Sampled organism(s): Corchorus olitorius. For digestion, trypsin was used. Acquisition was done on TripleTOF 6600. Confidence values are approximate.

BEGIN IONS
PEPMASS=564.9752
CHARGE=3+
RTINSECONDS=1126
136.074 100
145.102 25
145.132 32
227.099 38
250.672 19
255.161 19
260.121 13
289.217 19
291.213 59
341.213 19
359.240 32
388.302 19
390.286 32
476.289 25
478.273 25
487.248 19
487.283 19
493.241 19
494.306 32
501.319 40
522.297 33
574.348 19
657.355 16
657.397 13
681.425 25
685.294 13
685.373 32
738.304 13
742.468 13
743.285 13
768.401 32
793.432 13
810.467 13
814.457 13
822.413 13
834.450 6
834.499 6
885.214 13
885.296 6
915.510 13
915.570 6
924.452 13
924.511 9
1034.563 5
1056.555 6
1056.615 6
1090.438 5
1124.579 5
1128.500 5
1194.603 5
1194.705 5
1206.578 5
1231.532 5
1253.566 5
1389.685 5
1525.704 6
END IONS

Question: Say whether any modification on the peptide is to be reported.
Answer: Yes. On the peptide: an iTRAQ 4-plex tag on the N-terminus and an iTRAQ 4-plex tag on K11.

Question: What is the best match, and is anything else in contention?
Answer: (+144.10)-LTYYTPEYQVK(+144.10)
How sure: 0.99

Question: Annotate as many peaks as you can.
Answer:
136.074  immonium Y
291.213  y1
501.319  y3-NH3
522.297  b3
359.240  b2
390.286  y2
494.306  a3
685.373  b4
768.401  b5-H2O
681.425  y4
341.213  y4++
793.432  y5-NH3
810.467  y5

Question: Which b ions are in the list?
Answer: b2, b3 and b4.

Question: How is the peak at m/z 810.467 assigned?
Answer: m/z 810.467 is due to y5, that is, the last 5 residues (EYQVK), charge 1+.

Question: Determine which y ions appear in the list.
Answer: y1, y2, y4 and y5.